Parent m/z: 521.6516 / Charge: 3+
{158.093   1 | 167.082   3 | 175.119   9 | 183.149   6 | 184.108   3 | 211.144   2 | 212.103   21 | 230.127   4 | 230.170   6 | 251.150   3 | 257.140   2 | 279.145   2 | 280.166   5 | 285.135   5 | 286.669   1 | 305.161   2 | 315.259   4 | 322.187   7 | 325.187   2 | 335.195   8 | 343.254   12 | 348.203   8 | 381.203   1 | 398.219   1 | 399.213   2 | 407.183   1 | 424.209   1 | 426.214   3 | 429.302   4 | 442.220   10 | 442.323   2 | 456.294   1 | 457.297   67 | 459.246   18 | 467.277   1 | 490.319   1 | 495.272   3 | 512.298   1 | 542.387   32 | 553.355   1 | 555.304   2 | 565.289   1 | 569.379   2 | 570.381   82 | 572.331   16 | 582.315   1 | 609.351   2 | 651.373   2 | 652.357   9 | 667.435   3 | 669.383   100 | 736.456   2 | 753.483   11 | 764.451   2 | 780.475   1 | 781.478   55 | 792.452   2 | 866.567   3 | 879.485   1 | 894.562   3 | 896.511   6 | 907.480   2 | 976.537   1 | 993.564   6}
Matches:
1) [+229.1629]-LNIPNIPLHFR, probability 0.99
Modified residues: a TMT 6/10/11-plex tag on the N-terminus; Molecular formula: C71[13C]4H120N19[15N]O16; Calculated monoisotopic mass: 1561.9296 Da; Precursor neutral mass: 1561.933 Da; Residues the ladder does not order: none
Identified fragments: 158.093 is y1-NH3 | 175.119 is y1 | 183.149 is int(IP-CO) | 184.108 is int(PN-CO) | 211.144 is int(IP) | 212.103 is int(PN) | 230.127 is y3(2+) | 230.170 is cleaved tag | 251.150 is int(LH) | 257.140 is int(HF-CO) | 285.135 is int(HF) | 286.669 is y4(2+) | 305.161 is y2-NH3 | 315.259 is a1 | 322.187 is y2 | 325.187 is int(NIP) | 335.195 is y5(2+) | 343.254 is b1 | 348.203 is int(PLH) | 398.219 is int(LHF) | 429.302 is a2 | 442.220 is y3-NH3 | 457.297 is b2 | 459.246 is y3 | 495.272 is int(PLHF) | 542.387 is a3 | 553.355 is b3-NH3 | 555.304 is y4-NH3 | 570.381 is b3 | 572.331 is y4 | 652.357 is y5-NH3 | 667.435 is b4 | 669.383 is y5 | 753.483 is a5 | 764.451 is b5-NH3 | 781.478 is b5 | 866.567 is a6 | 879.485 is y7-NH3 | 894.562 is b6 | 896.511 is y7 | 976.537 is y8-NH3 | 993.564 is y8

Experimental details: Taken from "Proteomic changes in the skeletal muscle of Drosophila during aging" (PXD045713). The material is from Drosophila melanogaster. Sample details: run type: fraction series; strain: w1118; material: thorax (skeletal muscle), male; mixed conditions: age 1 week and 8 weeks; fraction: 15. Proteolytic enzyme: trypsin. Fragmentation by HCD; spectra measured on Orbitrap Fusion.